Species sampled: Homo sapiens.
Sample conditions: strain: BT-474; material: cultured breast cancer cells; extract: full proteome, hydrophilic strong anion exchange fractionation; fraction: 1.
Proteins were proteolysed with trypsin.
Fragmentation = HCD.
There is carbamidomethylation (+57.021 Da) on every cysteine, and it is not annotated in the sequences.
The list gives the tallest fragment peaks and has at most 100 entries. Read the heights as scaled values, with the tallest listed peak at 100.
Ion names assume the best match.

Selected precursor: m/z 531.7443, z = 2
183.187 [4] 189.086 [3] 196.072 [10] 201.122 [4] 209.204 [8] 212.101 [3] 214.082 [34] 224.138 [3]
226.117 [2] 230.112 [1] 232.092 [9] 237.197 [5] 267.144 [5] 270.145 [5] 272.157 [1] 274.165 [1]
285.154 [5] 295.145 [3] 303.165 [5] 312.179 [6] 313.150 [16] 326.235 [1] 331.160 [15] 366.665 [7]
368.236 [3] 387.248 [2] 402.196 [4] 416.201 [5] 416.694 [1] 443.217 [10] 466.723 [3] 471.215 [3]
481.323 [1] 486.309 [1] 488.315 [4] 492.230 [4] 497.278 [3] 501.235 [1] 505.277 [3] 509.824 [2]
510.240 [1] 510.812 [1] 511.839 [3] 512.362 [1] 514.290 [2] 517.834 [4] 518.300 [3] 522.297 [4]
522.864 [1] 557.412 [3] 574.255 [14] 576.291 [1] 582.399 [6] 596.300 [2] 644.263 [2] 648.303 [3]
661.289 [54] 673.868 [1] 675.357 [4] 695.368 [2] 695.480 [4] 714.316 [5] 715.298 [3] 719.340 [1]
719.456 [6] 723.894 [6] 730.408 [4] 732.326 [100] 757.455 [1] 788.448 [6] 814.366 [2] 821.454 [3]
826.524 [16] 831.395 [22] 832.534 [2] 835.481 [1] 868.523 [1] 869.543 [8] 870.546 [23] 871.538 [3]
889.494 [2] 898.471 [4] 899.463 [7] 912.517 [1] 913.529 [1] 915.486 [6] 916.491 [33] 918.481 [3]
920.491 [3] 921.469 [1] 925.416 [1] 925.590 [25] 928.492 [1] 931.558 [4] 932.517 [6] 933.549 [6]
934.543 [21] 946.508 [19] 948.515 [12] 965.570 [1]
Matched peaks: y2 (312.179), y3 (443.217), y4 (574.255), y5 (661.289), y6 (732.326), y6^2 (366.665), y7 (831.395), y7^2 (416.201), y8^2 (466.723), b2 (232.092), b3 (331.160), b4 (402.196), y5-NH3 (644.263), y6-H2O (714.316), y6-NH3 (715.298), y7-NH3 (814.366), b2-H2O (214.082), b3-H2O (313.150), b5-H2O (471.215), a3 (303.165), internal-TV (201.122), internal-TVA (272.157)
Hits:
  [Carbamyl]-STVASMMHR (near certain, 99%)
Modified residues: carbamylation on the N-terminus | Formula: C41H71N15O14S2 | Cleavages seen: 7 of 8 | Measured neutral mass: 1061.474 Da